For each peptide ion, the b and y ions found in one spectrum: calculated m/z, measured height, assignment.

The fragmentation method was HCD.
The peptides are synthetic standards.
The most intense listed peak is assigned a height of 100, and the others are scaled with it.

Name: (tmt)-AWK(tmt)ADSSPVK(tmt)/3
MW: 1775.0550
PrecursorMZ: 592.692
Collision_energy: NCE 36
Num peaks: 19
286.702 4 y3++
301.207 11 b1
376.276 41 y1
422.776 7 b3++
458.294 6 b4++
475.344 5 y2
487.287 5 b2
515.808 100 b5++
559.324 13 b6++
572.397 42 y3
602.840 18 b7++
645.395 6 y8++
659.429 9 y4
700.901 7 b9++
738.435 15 y9++
746.461 40 y5
861.488 4 y6
932.525 6 y7
1030.609 5 b5

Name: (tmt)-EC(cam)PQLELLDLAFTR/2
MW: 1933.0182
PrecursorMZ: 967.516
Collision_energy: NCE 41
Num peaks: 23
175.119 38 y1
276.167 9 y2
359.213 62 b1
423.235 8 y3
494.272 12 y4
519.243 49 b2
607.356 100 y5
616.296 4 b3
722.383 9 y6
744.355 37 b4
835.467 6 y7
857.439 16 b5
948.551 11 y8
986.481 29 b6
1077.594 7 y9
1099.566 8 b7
1190.678 6 y10
1212.650 2 b8
1318.737 2 y11
1327.677 9 b9
1415.789 11 y12
1575.820 4 y13
1759.914 1 b13

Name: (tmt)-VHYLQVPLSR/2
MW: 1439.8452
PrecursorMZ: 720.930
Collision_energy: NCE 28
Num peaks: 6
329.239 100 b1
466.298 33 b2
812.499 33 y7
969.572 33 b6
975.562 33 y8
1112.621 67 y9

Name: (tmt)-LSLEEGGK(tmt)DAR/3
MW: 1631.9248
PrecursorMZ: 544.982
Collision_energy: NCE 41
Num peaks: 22
175.119 17 y1
246.156 100 y2
343.254 12 b1
361.183 2 y3
416.746 9 y6++
430.286 16 b2
481.267 6 y7++
543.370 12 b3
545.788 1 y8++
602.330 2 y9++
636.882 4 b8++
645.846 11 y10++
672.413 17 b4
694.395 48 b9++
729.914 7 b10++
801.456 6 b5
832.484 2 y6
858.477 2 b6
961.526 2 y7
1090.569 3 y8
1203.653 1 y9
1290.685 2 y10

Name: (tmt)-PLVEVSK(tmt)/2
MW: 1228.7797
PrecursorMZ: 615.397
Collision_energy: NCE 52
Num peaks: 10
327.223 18 b1
376.276 34 y1
440.307 100 b2
463.308 33 y2
539.375 36 b3
562.376 14 y3
668.418 27 b4
691.419 7 y4
767.486 2 b5
790.487 3 y5

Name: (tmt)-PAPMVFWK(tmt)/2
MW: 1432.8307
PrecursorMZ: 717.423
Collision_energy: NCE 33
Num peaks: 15
327.223 3 b1
376.276 28 y1
398.260 100 b2
495.313 2 b3
518.796 2 y6++
562.355 27 y2
626.353 16 b4
709.423 38 y3
725.422 23 b5
808.492 12 y4
872.490 15 b6
939.532 5 y5
1036.585 67 y6
1058.569 6 b7
1107.622 9 y7

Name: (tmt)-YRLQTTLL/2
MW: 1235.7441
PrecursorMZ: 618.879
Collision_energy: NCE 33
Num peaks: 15
132.102 7 y1
245.186 20 y2
346.234 2 y3
393.234 3 b1
395.742 9 b4++
446.266 14 b5++
496.790 67 b6++
549.335 4 b2
553.332 100 b7++
662.419 3 b3
790.477 4 b4
844.525 3 y7
891.525 2 b5
992.573 13 b6
1105.657 4 b7

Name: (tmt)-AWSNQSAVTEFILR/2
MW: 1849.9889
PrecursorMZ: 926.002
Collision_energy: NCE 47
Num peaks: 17
175.119 82 y1
288.203 14 y2
301.207 100 b1
401.287 6 y3
487.287 35 b2
548.355 15 y4
574.319 18 b3
677.398 3 y5
688.362 19 b4
778.446 2 y6
816.420 12 b5
877.514 2 y7
903.452 12 b6
974.489 9 b7
1035.583 2 y9
1073.558 3 b8
1364.717 1 y12

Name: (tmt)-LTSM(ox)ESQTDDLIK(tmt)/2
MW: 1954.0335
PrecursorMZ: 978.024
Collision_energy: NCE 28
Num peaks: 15
343.254 38 b1
376.276 100 y1
444.302 23 b2
489.360 23 y2
531.334 15 b3
602.444 69 y3
678.369 8 b4
717.471 46 y4
807.412 15 b5
832.498 8 y5
933.545 15 y6
1022.503 8 b7
1148.636 15 y8
1238.577 15 b9
1353.604 15 b10

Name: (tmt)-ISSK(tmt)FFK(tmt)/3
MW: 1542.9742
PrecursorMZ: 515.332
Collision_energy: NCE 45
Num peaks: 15
343.254 90 b1
376.276 100 y1
430.286 47 b2
437.792 19 b4++
511.326 12 b5++
514.339 8 y4++
517.318 27 b3
523.344 88 y2
557.855 11 y5++
584.860 6 b6++
601.371 38 y6++
670.413 77 y3
874.576 4 b4
1114.703 1 y5
1201.734 8 y6

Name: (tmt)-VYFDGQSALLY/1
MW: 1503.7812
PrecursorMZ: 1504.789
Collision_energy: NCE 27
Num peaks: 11
329.239 7 b1
492.302 9 b2
639.370 10 b3
754.397 62 b4
811.419 8 b5
939.477 28 b6
1026.509 26 b7
1097.547 53 b8
1176.557 3 y10
1210.631 96 b9
1323.715 100 b10

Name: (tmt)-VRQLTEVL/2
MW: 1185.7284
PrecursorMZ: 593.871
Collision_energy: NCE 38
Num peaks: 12
132.102 9 y1
231.170 9 y2
329.239 2 b1
363.745 4 b4++
414.269 9 b5++
478.790 100 b6++
485.340 4 b2
528.324 27 b7++
827.530 4 b5
858.504 2 y7
956.573 16 b6
1055.641 2 b7

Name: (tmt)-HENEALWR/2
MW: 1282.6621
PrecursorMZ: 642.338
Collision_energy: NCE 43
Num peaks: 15
175.119 100 y1
361.198 18 y2
367.229 41 b1
370.182 51 b4++
405.701 20 b5++
474.282 8 y3
496.272 25 b2
545.319 43 y4
610.315 21 b3
674.362 7 y5
739.357 57 b4
788.405 23 y6
810.394 52 b5
917.448 19 y7
923.478 17 b6

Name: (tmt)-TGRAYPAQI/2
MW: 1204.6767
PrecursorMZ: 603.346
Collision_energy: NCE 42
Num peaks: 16
132.102 26 y1
260.160 37 y2
308.192 41 b4++
331.218 26 b1
388.239 19 b2
389.724 67 b5++
428.250 78 y4
438.250 100 b6++
473.769 81 b7++
537.798 70 b8++
544.340 30 b3
591.314 19 y5
615.378 22 b4
778.441 26 b5
875.494 33 b6
946.531 41 b7